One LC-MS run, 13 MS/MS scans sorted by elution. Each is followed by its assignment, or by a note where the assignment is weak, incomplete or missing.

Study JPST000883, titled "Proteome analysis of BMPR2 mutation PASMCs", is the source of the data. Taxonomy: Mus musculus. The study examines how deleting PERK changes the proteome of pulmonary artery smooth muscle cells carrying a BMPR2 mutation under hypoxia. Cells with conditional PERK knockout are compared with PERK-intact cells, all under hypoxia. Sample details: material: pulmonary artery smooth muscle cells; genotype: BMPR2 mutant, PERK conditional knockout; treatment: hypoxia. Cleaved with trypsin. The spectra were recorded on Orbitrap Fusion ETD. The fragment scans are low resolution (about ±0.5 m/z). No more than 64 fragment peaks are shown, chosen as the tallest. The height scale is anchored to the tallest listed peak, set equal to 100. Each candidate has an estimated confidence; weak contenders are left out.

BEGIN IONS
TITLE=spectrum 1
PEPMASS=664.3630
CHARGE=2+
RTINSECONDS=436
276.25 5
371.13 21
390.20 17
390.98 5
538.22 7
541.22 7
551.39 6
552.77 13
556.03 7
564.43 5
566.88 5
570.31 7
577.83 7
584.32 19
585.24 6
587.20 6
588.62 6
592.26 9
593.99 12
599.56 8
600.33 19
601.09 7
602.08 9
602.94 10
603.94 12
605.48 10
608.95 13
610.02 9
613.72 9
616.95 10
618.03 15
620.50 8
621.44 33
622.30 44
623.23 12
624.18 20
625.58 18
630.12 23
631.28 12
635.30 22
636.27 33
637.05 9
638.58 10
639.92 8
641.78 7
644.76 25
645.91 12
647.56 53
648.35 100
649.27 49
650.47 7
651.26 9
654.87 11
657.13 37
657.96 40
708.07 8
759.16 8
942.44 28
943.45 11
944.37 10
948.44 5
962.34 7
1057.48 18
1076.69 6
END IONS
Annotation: -
Candidate peptides: not identified

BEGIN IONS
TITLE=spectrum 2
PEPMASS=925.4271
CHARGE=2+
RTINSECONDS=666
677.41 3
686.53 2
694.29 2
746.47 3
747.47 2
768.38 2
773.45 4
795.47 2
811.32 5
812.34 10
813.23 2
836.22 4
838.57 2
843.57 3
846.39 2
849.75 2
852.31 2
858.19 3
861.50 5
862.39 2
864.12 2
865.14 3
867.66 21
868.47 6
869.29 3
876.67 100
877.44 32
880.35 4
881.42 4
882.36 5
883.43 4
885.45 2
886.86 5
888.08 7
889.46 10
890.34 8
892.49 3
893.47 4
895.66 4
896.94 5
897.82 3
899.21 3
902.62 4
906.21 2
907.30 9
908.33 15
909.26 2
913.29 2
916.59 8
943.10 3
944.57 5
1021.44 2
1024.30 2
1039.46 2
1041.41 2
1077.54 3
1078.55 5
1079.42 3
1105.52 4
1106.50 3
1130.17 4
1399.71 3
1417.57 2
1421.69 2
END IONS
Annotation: -
Candidate peptides: no reliable match

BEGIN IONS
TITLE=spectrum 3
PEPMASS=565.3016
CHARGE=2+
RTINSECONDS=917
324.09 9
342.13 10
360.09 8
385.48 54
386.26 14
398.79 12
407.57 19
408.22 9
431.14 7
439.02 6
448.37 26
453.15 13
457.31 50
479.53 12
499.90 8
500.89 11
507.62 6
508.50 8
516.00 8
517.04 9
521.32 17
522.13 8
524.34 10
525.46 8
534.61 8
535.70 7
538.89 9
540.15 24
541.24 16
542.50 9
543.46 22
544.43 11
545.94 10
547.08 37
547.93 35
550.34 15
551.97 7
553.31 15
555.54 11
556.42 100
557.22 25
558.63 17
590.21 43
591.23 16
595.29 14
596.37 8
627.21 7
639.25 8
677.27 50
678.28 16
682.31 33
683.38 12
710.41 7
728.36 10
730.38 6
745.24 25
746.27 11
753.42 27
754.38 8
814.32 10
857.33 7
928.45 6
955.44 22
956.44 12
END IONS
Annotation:
m/z 500.89: y9^2+
m/z 360.09: b3
m/z 431.14: b4
m/z 745.24: b7
m/z 955.44: b9
m/z 524.34: y4-17
m/z 595.29: y5-17
m/z 753.42: y7-17
m/z 342.13: b3-18
m/z 385.48: y3 or y7^2+
m/z 556.42: precursor-18^2+
m/z 746.27: b7 13C
m/z 754.38: y7-17 13C
m/z 956.44: b9 13C
Candidate peptides:
1. [Acetyl]-STEASARPLR (85%)

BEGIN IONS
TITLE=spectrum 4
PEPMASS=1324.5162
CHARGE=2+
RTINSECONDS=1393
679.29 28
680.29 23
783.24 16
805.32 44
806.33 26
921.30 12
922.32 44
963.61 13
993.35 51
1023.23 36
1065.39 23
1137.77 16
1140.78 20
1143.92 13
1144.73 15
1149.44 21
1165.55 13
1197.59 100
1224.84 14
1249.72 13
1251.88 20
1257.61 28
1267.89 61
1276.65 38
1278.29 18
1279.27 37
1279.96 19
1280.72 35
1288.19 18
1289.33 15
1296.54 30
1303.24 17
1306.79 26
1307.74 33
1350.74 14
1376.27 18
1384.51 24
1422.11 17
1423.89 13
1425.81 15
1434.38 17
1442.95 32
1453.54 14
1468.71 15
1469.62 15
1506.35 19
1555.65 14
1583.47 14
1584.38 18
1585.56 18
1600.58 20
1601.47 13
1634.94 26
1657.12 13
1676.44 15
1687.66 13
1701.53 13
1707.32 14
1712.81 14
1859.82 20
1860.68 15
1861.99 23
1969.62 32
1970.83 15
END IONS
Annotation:
m/z 679.29: y5
m/z 922.32: y8
m/z 993.35: y9
m/z 1197.59: y11
m/z 1600.58: y14
m/z 1859.82: y16
m/z 1023.23: y18^2+
m/z 1969.62: b18
m/z 1434.38: b12-17
m/z 921.30: a8
m/z 1601.47: y14 13C
m/z 1860.68: y16 13C
Candidate peptides:
1. GQC[Carbamidomethyl]EEGQC[Carbamidomethyl]VC[Carbamidomethyl]NEGFAGADC[Carbamidomethyl]SEKR (90%)

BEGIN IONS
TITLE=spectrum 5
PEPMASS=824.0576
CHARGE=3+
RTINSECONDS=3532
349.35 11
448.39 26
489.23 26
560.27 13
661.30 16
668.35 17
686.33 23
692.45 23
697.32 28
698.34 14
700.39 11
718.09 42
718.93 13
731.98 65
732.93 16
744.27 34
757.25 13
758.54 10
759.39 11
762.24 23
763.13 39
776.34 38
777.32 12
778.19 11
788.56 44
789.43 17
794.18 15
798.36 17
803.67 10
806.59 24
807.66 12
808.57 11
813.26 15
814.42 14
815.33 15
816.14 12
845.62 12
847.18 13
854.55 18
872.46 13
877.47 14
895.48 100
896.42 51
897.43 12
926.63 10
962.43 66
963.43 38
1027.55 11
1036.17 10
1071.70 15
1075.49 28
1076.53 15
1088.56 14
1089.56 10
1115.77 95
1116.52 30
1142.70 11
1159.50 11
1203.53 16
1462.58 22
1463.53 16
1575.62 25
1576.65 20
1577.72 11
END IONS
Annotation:
m/z 697.32: y7
m/z 349.35: y7^2+
m/z 798.36: y8
m/z 895.48: y9
m/z 448.39: y9^2+
m/z 854.55: y16^2+
m/z 1462.58: b13
m/z 731.98: b13^2+
m/z 1575.62: b14
m/z 788.56: b14^2+
m/z 1036.17: b19^2+
m/z 1071.70: b20^2+
m/z 877.47: y9-18
m/z 560.27: y11-18^2+
m/z 698.34: y7 13C
m/z 896.42: y9 13C
m/z 1463.53: b13 13C
m/z 1576.65: b14 13C
Candidate peptides:
1. ALGYWGDPEDTQELPTPEAAPGR (60%)

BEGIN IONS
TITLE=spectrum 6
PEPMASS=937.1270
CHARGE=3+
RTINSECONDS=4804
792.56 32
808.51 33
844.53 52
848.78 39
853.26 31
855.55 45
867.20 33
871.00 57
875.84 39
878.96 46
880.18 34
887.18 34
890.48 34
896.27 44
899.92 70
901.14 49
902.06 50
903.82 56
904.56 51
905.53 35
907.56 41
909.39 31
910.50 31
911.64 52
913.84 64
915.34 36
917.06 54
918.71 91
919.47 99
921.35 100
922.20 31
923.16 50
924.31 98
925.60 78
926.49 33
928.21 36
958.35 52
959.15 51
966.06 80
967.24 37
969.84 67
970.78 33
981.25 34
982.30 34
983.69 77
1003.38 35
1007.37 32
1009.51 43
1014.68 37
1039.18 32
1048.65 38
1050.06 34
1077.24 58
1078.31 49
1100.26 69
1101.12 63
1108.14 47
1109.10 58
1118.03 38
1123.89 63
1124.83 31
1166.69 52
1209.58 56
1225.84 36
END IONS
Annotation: -
Candidate peptides: none found

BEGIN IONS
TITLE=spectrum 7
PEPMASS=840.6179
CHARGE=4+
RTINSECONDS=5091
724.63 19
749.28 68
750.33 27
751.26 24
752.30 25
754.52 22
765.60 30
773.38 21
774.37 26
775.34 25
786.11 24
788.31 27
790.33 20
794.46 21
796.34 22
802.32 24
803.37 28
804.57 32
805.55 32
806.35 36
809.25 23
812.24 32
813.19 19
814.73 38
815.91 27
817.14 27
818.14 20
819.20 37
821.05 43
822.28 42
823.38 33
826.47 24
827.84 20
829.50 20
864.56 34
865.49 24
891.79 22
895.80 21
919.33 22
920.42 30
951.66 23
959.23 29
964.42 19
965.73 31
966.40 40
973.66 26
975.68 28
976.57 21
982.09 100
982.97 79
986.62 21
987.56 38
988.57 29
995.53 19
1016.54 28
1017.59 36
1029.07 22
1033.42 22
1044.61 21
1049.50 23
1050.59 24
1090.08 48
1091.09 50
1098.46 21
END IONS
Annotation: -
Candidate peptides: no reliable match

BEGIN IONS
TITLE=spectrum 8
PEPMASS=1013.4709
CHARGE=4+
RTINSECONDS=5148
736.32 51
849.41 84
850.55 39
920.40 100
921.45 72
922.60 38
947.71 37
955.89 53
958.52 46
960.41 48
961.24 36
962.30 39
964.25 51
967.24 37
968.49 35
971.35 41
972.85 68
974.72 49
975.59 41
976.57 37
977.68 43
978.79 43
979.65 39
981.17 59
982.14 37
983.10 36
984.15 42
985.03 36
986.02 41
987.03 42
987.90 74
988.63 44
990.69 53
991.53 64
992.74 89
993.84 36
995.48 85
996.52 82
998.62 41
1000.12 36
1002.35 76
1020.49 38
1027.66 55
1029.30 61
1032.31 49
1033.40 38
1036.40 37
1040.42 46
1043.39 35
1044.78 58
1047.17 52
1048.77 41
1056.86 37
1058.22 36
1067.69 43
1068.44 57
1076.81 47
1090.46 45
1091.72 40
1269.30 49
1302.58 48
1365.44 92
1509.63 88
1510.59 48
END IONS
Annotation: -
Candidate peptides: no reliable match

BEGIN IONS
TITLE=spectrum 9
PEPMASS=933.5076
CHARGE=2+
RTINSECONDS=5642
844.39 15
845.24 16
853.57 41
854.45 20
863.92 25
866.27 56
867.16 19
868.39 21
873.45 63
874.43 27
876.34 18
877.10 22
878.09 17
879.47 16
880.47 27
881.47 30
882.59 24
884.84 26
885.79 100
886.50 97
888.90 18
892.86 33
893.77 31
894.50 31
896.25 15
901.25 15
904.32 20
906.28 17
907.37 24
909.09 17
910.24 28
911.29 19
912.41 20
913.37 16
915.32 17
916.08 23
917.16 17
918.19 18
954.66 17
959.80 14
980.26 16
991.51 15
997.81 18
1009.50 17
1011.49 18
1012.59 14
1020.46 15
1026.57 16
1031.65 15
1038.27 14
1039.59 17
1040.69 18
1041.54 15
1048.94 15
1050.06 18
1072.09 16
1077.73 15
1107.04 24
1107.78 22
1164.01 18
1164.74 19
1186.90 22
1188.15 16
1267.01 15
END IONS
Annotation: -
Candidate peptides: none found

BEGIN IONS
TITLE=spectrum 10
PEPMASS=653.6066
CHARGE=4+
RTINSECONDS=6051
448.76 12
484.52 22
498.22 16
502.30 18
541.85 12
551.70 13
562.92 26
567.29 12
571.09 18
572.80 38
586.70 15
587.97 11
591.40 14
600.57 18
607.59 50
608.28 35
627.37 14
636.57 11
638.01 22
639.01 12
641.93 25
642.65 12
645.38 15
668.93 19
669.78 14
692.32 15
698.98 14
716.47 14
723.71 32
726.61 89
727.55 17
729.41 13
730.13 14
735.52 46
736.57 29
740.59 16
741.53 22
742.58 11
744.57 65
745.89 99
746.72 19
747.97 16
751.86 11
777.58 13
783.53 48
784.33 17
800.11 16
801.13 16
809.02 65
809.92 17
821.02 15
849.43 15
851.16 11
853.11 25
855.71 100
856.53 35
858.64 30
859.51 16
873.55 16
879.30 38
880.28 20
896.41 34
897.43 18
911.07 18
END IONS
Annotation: -
Candidate peptides: no confident match

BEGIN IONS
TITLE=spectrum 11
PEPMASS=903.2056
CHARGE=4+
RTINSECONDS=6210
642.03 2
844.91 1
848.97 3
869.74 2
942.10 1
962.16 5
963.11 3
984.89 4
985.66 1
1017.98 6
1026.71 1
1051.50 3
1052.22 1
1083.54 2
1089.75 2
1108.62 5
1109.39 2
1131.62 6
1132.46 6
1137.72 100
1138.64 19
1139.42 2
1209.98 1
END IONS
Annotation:
m/z 962.16: y17^2+
m/z 984.89: y25^3+
m/z 1051.50: y27^3+
m/z 1137.72: y30^3+
Candidate peptides:
1. TVSGNTVEYELHDLEPATEYILSIFAEKGQQK (90%)

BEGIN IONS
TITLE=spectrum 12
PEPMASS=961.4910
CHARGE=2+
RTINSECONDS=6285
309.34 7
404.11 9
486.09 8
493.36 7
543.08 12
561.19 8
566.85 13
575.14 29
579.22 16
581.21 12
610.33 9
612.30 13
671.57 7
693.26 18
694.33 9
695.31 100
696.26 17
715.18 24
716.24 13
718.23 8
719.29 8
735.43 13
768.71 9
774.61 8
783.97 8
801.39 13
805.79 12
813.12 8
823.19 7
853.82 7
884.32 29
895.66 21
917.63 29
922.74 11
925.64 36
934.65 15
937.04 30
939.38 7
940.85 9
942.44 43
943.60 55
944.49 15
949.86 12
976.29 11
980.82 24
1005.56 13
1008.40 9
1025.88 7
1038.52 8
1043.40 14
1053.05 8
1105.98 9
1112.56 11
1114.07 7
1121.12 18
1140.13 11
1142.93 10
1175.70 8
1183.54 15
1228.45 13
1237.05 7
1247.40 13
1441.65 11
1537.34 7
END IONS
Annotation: -
Candidate peptides: no reliable match

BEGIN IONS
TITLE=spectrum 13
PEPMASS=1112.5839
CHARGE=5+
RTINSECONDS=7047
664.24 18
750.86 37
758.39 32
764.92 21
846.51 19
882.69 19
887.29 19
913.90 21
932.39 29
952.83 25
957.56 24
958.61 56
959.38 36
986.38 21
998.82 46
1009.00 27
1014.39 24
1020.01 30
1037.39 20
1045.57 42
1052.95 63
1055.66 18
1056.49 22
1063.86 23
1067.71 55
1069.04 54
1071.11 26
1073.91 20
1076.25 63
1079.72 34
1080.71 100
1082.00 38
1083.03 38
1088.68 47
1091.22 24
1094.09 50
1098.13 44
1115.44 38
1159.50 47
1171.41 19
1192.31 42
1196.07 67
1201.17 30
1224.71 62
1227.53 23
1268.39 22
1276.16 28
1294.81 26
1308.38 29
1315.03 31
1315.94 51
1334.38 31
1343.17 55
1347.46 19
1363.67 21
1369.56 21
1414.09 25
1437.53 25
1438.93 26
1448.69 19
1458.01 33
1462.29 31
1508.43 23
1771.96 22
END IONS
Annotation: -
Candidate peptides: unknown